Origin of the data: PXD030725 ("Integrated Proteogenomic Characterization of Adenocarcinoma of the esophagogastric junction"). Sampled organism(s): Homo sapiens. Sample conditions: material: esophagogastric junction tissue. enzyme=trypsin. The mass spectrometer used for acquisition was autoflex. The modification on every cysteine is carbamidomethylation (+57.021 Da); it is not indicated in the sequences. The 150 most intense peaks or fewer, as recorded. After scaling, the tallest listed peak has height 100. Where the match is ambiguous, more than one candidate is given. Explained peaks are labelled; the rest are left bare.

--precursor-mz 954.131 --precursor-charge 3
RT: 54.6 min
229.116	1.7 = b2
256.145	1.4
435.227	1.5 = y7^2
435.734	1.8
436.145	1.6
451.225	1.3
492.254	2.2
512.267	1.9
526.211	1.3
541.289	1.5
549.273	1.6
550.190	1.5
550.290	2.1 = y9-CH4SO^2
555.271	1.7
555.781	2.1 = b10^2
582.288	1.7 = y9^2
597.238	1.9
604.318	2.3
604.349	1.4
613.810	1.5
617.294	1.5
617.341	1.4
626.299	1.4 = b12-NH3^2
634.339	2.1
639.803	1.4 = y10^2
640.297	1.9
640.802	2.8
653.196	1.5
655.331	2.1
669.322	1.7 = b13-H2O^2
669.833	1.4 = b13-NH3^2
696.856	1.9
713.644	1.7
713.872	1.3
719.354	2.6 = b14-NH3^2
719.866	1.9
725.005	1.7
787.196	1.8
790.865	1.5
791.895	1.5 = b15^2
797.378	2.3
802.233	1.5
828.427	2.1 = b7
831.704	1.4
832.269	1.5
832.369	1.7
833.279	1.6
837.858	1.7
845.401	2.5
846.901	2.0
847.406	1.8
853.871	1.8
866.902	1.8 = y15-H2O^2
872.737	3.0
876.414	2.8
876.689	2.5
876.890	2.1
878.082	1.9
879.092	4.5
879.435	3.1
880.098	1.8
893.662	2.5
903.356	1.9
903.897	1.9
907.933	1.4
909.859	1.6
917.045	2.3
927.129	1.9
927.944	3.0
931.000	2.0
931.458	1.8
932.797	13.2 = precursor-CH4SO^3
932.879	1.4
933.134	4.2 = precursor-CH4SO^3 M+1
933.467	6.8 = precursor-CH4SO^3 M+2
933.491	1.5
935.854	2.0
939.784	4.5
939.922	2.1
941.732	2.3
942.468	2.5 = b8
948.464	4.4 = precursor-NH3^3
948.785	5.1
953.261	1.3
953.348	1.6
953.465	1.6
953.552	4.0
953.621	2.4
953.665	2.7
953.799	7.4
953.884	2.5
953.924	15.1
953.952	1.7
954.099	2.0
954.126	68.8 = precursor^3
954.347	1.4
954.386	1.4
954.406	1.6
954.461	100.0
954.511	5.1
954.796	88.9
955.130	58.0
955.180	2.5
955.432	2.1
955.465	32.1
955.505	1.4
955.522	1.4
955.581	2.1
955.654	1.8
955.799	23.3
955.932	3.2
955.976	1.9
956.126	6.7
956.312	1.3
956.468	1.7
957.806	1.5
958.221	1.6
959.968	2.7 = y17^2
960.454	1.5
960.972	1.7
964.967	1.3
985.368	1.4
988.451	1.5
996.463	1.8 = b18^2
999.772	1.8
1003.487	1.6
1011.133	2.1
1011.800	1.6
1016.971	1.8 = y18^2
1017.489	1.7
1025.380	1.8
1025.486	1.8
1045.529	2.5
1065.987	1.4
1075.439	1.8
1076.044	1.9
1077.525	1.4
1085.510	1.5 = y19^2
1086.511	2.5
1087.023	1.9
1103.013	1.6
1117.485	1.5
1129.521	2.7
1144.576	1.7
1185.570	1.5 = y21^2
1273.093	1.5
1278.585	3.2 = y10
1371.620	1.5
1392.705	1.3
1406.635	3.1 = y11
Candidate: LDVYLSHNPAGTSVQN[+0.9840]M[+15.9949]FHWTQAVK - 0.35 or something else - 0.65
Observed mass: 2859.371 Da